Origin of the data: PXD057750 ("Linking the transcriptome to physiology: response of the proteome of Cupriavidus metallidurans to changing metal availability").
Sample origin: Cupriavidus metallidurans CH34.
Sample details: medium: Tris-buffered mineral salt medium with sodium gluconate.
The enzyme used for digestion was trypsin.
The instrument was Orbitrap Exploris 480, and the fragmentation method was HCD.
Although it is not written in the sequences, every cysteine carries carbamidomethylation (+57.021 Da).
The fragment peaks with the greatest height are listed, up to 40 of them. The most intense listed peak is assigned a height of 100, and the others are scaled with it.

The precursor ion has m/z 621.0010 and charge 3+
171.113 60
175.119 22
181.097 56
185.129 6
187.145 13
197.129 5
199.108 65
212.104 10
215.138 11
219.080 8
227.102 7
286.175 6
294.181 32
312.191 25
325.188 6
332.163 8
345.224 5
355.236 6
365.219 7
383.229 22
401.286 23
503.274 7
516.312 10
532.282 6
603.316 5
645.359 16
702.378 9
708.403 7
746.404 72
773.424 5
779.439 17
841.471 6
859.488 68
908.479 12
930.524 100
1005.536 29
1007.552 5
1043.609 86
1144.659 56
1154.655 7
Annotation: 175.119 [y1], 345.224 [y3], 708.403 [y6], 779.439 [y7], 908.479 [y8], 1005.536 [y9], 503.274 [y9(2+)], 219.080 [b2], 332.163 [b3], 532.282 [b5]
Putative peptide: AM[Oxidation]LVTPNLPEASYLLGR 90%
Modifications: oxidation on M2; Monoisotopic mass: 1859.9815 Da; Source protein: hydroxymethylpyrimidine kinase (thiD, Q1LS21); Measured neutral mass: 1859.981 Da; Stretches of unproven order: A1-M2, V4-T5, P6-L8, S12-L14, L15-G16